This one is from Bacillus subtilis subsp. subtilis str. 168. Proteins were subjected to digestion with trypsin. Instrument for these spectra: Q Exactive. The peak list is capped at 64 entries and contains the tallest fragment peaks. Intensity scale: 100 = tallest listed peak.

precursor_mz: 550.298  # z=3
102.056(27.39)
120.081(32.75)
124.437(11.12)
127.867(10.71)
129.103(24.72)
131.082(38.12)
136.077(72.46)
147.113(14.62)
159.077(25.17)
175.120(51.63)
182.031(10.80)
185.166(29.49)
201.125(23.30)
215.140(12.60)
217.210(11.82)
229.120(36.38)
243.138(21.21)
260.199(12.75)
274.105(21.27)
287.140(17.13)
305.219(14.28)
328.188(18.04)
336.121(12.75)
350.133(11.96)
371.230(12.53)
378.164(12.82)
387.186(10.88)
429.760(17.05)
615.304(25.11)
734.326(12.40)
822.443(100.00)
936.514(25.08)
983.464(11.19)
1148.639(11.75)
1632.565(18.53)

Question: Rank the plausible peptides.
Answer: SADIVEVIGDYVQLK 0.99

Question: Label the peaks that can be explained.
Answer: y1 = 147.113 | y2 = 260.199 | y7 = 822.443 | b2 = 159.077 | b3 = 274.105 | b4 = 387.186 | b6 = 615.304 | y1-H2O = 129.103 | y3-NH3 = 371.230 | a2 = 131.082 | internal-DI-CO = 201.125 | internal-DI = 229.120 | internal-DIV = 328.188 | internal-GDY = 336.121 | imm(E) = 102.056 | imm(Y) = 136.077